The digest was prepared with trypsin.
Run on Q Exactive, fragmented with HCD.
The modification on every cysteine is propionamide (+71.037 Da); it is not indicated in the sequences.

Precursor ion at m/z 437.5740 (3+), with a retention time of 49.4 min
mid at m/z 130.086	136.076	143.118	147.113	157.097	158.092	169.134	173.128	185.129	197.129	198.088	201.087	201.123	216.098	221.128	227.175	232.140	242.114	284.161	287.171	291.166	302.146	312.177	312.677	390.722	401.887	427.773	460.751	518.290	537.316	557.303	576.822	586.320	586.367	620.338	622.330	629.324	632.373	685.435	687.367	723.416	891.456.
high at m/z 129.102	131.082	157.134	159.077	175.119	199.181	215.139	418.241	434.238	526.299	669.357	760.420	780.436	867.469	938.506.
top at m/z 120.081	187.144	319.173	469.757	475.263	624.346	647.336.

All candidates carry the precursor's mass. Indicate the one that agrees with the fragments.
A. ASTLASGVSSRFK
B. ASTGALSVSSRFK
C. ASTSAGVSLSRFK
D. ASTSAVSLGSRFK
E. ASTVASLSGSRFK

ASTLASGVSSRFK (A).

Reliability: 99%
Annotation: 120.081: F immonium, 624.346: y5, 469.757: y9^2+, 187.144: int TL-CO, 129.102: y1-H2O, 867.469: y8, 938.506: y9, 434.238: y8^2+, 131.082: a2, 215.139: int TL, 780.436: y7, 157.134: int LA-CO, 159.077: b2, 526.299: y10^2+, 669.357: b8-H2O, 185.129: int LA, 242.114: b3-H2O, 687.367: b8, 197.129: int TL-H2O, 537.316: y4, 390.722: y7^2+, 576.822: y11^2+, 147.113: y1, 460.751: y9-H2O^2+, 312.677: y5^2+, 198.088: int ASG-H2O, 216.098: int ASG, 157.097: int GV, 723.416: y6, 130.086: y1-NH3, 620.338: y12^2+